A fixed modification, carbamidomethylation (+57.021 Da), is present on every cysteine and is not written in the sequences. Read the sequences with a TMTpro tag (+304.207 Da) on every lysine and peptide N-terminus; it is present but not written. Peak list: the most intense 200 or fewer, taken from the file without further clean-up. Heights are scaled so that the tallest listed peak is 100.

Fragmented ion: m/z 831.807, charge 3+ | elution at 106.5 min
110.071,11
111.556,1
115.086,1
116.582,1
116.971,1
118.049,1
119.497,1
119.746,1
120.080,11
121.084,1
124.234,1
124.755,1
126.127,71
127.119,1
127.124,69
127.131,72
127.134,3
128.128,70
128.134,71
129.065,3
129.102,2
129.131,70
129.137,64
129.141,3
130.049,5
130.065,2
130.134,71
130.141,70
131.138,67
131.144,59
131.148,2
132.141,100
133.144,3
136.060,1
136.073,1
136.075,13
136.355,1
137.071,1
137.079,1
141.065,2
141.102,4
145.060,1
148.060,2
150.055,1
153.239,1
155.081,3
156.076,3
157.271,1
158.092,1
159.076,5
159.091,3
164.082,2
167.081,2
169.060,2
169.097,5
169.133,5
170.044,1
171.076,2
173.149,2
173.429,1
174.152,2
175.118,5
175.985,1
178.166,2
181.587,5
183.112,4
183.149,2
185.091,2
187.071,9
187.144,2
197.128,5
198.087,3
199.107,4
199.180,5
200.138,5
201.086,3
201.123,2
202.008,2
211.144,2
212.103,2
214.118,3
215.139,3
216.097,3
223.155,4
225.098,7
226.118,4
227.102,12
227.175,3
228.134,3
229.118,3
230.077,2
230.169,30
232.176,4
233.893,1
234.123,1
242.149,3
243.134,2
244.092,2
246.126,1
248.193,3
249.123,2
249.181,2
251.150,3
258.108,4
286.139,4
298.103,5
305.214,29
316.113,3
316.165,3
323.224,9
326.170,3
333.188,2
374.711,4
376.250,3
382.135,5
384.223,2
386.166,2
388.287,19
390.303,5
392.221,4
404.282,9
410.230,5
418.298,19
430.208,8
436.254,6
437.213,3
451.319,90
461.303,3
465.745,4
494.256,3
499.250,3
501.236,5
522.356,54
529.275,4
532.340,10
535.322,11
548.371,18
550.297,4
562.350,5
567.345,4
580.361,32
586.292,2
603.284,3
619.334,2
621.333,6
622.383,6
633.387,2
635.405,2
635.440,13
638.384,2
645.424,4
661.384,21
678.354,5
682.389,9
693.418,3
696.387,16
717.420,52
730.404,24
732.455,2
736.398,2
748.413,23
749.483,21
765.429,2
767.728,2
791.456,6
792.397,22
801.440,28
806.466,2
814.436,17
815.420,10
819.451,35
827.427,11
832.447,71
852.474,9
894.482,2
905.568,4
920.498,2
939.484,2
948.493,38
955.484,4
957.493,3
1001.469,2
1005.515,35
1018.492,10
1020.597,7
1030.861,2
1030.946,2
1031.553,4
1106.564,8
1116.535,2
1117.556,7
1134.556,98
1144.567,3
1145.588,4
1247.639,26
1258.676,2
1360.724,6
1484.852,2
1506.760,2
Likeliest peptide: INESAEGEIIIDGVNIAK
Confidence: very high, 99%
Could also be: none in contention
Molecular formula: C97[13C]14H187N23[15N]4O36
Calculated mass: 2492.3983 Da
Intensity explained: 68%
Cleavages seen: 16 of 17
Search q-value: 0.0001
Assignments: reporter ion (132.141) | b8 (1134.556) | y1 (451.319) | reporter ion (127.131) | reporter ion (126.127) | reporter ion (130.134) | reporter ion (128.134) | reporter ion (129.131) | reporter ion (128.128) | reporter ion (130.141) | reporter ion (127.124) | reporter ion (131.138) | reporter ion (129.137) | reporter ion (131.144) | y2 (522.356) | b6 (948.493) | b5 (819.451) | b7 (1005.515) | whole tag (305.214) | b5-H2O (801.440) | b9 (1247.639) | b4-H2O (730.404) | b4 (748.413) | b3 (661.384) | y4 (749.483) | b1 (418.298) | y3 (635.440) | b2 (532.340) | internal EG (187.071) | a8 (1106.564) | y7 (1020.597) | b10 (1360.724) | a5 (791.456) | internal EGE-H2O (298.103) | internal NI-CO (200.138) | internal II-CO (199.180) | a1 (390.303) | internal SA (159.076) | internal IDG (286.139) | internal AEG (258.108) | y6 (905.568) | y8^2 (567.345) | reporter ion (129.141) | internal AE (201.086) | internal EGE (316.113) | reporter ion (127.134) | internal ID (229.118) | reporter ion (133.144) | internal EI-CO (215.139) | internal VN (214.118) | internal NE-CO (216.097) | internal II (227.175) | internal NI (228.134) | internal DGVN (386.166) | internal GVNI (384.223) | y4-NH3 (732.455) | internal EG-H2O (169.060) | a6 (920.498) | internal EI (243.134) | a3 (633.387) | internal NE (244.092) | internal ID-CO (201.123) | reporter ion (131.148) | internal SA-H2O (141.065) | reporter ion (127.119)

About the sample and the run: The analysed material came from Mus musculus. The proteins underwent trypsin digestion. For these measurements the instrument was Orbitrap Fusion Lumos.